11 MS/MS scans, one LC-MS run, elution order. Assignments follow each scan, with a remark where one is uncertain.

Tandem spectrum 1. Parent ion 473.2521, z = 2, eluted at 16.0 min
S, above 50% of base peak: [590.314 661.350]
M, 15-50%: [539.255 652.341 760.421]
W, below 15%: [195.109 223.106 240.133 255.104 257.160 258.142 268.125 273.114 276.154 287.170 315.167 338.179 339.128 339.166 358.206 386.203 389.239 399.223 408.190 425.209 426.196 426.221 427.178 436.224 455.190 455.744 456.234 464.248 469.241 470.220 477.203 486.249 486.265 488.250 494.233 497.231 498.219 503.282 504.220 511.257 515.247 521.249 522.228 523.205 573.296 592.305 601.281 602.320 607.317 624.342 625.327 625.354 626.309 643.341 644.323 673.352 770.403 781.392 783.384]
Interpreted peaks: y2 276.154; y3 389.239; y4 503.282; y5 590.314; y6 661.350; y7 760.421; y2-H2O 258.142; y6-H2O 643.341; y6-NH3 644.323; b3-H2O 338.179; b3-NH3 339.166; b4-H2O 425.209; b4-NH3 426.196; b5-H2O 539.255; b6-H2O 652.341; a2 257.160; precursor-H2O^2+ 464.248; internal SNL 315.167; internal ASNL 386.203
Shortlist:
* [Carbamidomethyl]-QVASNLEK, probability 90%
Theoretical neutral mass: 944.4927 Da; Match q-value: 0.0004

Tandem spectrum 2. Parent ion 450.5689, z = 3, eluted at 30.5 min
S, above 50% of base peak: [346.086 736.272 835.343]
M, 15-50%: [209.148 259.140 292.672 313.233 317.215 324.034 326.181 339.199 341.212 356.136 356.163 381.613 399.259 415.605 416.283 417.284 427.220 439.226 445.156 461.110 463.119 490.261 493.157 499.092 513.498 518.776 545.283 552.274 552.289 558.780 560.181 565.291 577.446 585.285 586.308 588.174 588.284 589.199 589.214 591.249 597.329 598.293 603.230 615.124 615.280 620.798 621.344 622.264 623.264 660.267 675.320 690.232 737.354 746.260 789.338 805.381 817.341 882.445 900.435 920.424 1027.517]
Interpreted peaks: y3 317.215; y4 416.283; y10^2+ 552.274; b4 490.261; b7 835.343; y4-NH3 399.259; b7-H2O 817.341
Shortlist:
* VFKDDDDVVIGK, probability 85%
Theoretical neutral mass: 1348.6874 Da; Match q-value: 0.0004; Specificity: one end was not made by the enzyme

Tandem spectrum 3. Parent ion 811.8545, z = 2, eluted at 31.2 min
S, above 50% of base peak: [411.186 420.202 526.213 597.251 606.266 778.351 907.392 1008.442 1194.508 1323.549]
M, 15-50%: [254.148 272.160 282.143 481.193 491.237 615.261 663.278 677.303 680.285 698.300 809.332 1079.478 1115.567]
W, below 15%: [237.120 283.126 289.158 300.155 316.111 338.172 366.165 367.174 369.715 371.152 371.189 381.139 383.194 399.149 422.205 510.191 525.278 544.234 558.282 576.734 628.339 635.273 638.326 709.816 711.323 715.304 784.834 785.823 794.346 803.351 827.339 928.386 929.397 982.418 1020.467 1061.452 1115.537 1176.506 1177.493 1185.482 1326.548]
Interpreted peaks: y2 289.158; y3 420.202; y4 491.237; y5 606.266; y6 677.303; y7 778.351; y8 907.392; y9 1008.442; y10 1079.478; y11 1194.508; y12 1323.549; b2 300.155; b5 615.261; y13-H2O^2+ 709.816; b2-H2O 282.143; b3-H2O 411.186; b4-H2O 526.213; b5-H2O 597.251; b6-H2O 698.300; b7-H2O 827.339; b8-H2O 928.386; b11-H2O 1185.482; a2 272.160; internal EDA 316.111
Shortlist:
* E[Carbamidomethyl]LEDATETADAMNR, probability 35%
* [Carbamidomethyl]-ELEDATETADAMNR, probability 30%

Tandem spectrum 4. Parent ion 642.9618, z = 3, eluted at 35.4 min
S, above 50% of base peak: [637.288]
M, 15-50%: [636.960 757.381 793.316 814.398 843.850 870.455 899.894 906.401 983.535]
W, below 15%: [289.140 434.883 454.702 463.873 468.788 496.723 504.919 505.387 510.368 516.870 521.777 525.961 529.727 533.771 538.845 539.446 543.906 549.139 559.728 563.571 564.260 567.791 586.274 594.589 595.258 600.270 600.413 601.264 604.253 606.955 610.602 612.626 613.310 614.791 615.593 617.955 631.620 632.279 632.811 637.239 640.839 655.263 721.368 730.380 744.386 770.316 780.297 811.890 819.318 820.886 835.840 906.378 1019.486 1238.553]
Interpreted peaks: no assignments
Shortlist: unknown

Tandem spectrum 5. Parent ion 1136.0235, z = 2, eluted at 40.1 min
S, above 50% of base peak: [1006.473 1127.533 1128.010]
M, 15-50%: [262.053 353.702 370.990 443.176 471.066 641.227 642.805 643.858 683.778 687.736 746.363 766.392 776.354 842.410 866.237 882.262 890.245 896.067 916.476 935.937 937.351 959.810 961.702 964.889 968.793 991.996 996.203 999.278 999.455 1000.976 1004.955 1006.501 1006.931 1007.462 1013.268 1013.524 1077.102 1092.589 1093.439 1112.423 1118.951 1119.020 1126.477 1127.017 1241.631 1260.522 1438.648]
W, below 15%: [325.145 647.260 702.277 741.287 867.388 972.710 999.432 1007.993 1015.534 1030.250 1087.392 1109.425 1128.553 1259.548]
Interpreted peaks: y9 916.476; y10 1013.524; y11 1128.553; y12 1241.631; y20^2+ 1006.473; b6 702.277; b7-H2O 741.287; b11-NH3 1126.477; precursor-H2O^2+ 1127.017; internal PESE 443.176
Shortlist:
* QMPESEGPSSLDPSQEGPTGLK, probability 85%
Theoretical neutral mass: 2270.0373 Da; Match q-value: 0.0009; Specificity: one end was not made by the enzyme

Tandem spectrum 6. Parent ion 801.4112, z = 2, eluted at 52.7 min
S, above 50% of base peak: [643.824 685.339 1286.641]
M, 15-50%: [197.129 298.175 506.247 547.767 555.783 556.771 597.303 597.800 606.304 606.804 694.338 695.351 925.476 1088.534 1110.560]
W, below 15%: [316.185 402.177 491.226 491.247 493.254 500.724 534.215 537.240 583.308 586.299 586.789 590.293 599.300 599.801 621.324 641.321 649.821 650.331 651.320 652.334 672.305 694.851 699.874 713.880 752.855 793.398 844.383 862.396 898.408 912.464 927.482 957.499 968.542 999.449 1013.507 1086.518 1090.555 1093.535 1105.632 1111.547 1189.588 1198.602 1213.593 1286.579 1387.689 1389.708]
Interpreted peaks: y9 925.476; y10 1088.534; y11 1189.588; y12 1286.641; y12^2+ 643.824; y13 1387.689; b3 316.185; b11 1213.593; y11-NH3^2+ 586.789; y13-H2O^2+ 685.339; b2-H2O 197.129; b3-H2O 298.175
Shortlist:
* LTTPTYGDLNHLVSA, probability 90%
Theoretical neutral mass: 1600.8097 Da; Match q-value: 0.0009; Specificity: one end was not made by the enzyme

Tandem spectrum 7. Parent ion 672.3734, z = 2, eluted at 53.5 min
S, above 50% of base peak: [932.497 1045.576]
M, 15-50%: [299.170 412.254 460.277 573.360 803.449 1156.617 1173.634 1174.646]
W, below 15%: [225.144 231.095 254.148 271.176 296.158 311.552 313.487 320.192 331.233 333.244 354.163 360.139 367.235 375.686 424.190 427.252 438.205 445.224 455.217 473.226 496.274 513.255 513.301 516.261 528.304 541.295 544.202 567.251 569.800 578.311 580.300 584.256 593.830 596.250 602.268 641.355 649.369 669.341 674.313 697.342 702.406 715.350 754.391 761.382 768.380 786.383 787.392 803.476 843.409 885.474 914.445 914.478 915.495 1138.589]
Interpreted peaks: y3 331.233; y4 460.277; y5 573.360; y6 702.406; y7 803.449; y8 932.497; y9 1045.576; y10 1173.634; b2 299.170; b3 412.254; b4 541.295; y8-H2O 914.478; y10-NH3 1156.617; y10-H2O^2+ 578.311; a2 271.176; a4 513.301; internal ET 231.095; internal ETE 360.139; internal IEAL 427.252; internal LETE 473.226; y10 isotope 1174.646
Shortlist:
* [Carbamidomethyl]-LQLETEIEALK, probability 90%
Theoretical neutral mass: 1342.7344 Da; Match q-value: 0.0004

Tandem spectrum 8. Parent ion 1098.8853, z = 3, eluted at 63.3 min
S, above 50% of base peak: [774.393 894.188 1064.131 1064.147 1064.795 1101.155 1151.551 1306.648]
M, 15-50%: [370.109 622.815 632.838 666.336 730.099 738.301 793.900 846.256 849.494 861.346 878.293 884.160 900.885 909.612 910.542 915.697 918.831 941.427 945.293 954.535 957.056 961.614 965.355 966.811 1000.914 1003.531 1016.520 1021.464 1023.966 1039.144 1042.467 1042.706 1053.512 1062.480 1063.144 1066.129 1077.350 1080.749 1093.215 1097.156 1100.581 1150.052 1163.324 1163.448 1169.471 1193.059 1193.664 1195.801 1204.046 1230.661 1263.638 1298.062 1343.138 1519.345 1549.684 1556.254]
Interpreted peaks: y22^2+ 1193.059; y11-H2O^2+ 622.815; b7-NH3 666.336
Shortlist:
* LAGLEQAILSPGQNSGNYFAPIPLEDHAENK isolated at M+1, probability 20%
* LAGLEQAILSPGQNSGNYFAPIPLEDHAEN[Deamidated]K, probability 15%
* HQPAPVHYVSFQSEHSAFDRVPSKAAGSTR isolated at M+1, probability 10%

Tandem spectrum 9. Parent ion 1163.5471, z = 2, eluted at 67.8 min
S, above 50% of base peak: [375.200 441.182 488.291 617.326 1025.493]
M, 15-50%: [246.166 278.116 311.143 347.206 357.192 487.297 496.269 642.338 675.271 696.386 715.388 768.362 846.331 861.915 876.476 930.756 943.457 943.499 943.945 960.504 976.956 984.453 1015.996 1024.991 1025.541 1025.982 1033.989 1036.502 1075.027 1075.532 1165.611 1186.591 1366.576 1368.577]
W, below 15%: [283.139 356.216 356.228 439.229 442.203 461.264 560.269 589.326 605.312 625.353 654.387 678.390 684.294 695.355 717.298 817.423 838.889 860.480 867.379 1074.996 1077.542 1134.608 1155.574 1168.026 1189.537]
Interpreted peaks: y2 278.116; y3 441.182; y5 717.298; y6 846.331; y11 1366.576; b3 375.200; b4 488.291; b5 617.326; b8 960.504; b16^2+ 943.457; b17^2+ 1024.991; y11-NH3^2+ 675.271; b3-H2O 357.192; b8-NH3 943.499; b17-H2O^2+ 1015.996; a3 347.206; internal LIE 356.216
Shortlist:
* NFLIEPFVPHSQAEEFYVC[Carbamidomethyl], probability 85%
Theoretical neutral mass: 2325.0776 Da; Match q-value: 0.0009; Specificity: one end was not made by the enzyme

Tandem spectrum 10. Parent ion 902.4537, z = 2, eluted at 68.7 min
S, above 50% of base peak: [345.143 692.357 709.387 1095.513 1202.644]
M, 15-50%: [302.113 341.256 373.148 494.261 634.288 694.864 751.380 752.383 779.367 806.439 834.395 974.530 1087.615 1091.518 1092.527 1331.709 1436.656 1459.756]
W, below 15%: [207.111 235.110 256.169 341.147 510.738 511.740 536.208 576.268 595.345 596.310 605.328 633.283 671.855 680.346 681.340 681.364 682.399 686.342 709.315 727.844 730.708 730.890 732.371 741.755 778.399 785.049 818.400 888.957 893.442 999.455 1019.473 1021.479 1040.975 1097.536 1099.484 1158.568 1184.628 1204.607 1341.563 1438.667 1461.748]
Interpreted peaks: y2 345.143; y9 1095.513; b3 256.169; b6 595.345; b7 709.387; b8 806.439; b10 974.530; b11 1087.615; b12 1202.644; b14 1459.756; b7-NH3 692.357; b12-H2O 1184.628; precursor-H2O^2+ 893.442; internal AY-CO 207.111; internal AY 235.110; internal DW 302.113; internal PEN 341.147; internal DWA 373.148; internal PPAID 494.261
Shortlist:
* LAALPENPPAIDWAYY, probability 99%
Theoretical neutral mass: 1802.8879 Da; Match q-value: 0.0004; Specificity: one end was not made by the enzyme

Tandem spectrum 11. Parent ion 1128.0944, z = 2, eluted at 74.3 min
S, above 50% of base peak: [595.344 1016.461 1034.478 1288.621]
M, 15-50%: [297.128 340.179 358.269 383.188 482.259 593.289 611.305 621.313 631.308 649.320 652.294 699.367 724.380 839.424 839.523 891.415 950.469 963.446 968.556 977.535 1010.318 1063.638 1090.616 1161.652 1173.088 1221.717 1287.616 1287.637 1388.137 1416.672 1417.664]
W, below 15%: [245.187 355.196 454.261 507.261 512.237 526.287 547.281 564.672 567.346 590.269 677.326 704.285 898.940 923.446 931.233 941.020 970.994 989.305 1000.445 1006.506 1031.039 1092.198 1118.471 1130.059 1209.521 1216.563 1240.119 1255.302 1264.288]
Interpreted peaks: y2 245.187; y3 358.269; y8 839.523; y9 968.556; y12 1221.717; b6 649.320; b9 963.446; b10 1034.478; b13 1287.616; b14 1416.672; b6-H2O 631.308; b10-H2O 1016.461; internal PGDIV 482.259; internal PGDIVL 595.344; b14 isotope 1417.664
Shortlist:
* ITFTGEADQAPGVEPGDIVLLL, probability 90%
Theoretical neutral mass: 2254.1733 Da; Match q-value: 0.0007; Specificity: one end was not made by the enzyme

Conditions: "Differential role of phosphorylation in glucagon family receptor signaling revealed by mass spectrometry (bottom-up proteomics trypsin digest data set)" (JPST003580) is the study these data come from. The sample analysed here came from Homo sapiens. The study asks which C-terminal tail residues of glucagon-family class B1 GPCRs (GCGR, GIPR, GLP-1R) become phosphorylated after agonist stimulation. In this bottom-up dataset, HEK293-derived cells transiently expressing FLAG-tagged GCGR or GIPR were stimulated for 10 min with 1 µM native peptide agonist or DMSO vehicle. In a further GCGR experiment, cells were treated with a biotinylated agonist or antagonist and the receptor was enriched on streptavidin. Receptors were immunoprecipitated or enriched and digested with trypsin for phosphopeptide quantification. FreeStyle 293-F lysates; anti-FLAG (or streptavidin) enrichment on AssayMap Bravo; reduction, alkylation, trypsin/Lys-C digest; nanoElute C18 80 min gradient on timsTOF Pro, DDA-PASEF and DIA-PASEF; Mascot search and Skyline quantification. Conditions of this sample: strain: FreeStyle 293-F; material: cells; treatment: glucagon (1-29); dose: 1 µM; time: 10 min. Proteins were cut into peptides with trypsin.